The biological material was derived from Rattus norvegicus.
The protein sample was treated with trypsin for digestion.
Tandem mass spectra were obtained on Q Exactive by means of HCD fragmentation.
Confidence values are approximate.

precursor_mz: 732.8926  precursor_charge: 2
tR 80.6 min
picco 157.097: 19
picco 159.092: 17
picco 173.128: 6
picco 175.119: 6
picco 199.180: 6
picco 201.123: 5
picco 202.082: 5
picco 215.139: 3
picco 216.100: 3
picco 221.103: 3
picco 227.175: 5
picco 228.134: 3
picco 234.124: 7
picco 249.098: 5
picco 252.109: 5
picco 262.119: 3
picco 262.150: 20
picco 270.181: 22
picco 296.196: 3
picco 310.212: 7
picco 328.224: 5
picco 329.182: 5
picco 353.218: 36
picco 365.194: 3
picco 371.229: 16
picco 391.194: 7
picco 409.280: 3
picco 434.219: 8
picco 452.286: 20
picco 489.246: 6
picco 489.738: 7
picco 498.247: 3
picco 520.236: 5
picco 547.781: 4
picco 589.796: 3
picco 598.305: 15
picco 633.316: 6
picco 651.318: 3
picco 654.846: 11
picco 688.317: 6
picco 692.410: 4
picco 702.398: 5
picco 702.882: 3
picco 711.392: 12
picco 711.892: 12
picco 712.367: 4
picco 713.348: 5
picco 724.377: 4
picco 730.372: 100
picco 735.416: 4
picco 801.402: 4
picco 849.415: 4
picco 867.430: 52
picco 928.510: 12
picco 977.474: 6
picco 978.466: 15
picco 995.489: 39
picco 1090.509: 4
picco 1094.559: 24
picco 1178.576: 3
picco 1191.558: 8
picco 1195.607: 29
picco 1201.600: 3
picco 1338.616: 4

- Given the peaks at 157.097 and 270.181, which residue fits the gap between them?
  Delta = 113.084; match: leucine or isoleucine (L/I) (residue mass 113.084).

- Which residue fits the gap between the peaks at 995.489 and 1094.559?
  Taking the difference yields 99.070, in agreement with valine (V), residue mass 99.068.

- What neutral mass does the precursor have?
  Neutral mass = 2 × (m/z − 1.00728) = 1463.771 Da.

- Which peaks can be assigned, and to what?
  175.119 (y1), 262.150 (y2), 391.194 (y3), 520.236 (y4), 633.316 (y5), 730.372 (y6), 867.430 (y7), 434.219 (y7 2+), 995.489 (y8), 498.247 (y8 2+), 1094.559 (y9), 547.781 (y9 2+), 1195.607 (y10), 598.305 (y10 2+), 654.846 (y11 2+), 157.097 (b1), 270.181 (b2), 371.229 (b3), 735.416 (b6), 712.367 (y6-H2O), 713.348 (y6-NH3), 849.415 (y7-H2O), 977.474 (y8-H2O), 978.466 (y8-NH3), 489.246 (y8-H2O 2+), 489.738 (y8-NH3 2+), 1178.576 (y10-NH3), 589.796 (y10-NH3 2+), 353.218 (b3-H2O), 452.286 (b4-H2O), 724.377 (precursor-NH3 2+), 173.128 (internal TV-CO), 201.123 (internal TV), 215.139 (internal LT), 228.134 (internal VQ), 329.182 (internal TVQ), 365.194 (internal VQH)

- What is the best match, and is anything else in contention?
  * (+43.01)-LLTVQHPLEESR [probable]

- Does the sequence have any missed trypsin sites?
  No missed sites.

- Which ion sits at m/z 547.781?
  Peak m/z 547.781 -> y9 2+: the last 9 residues (VQHPLEESR), charge 2+.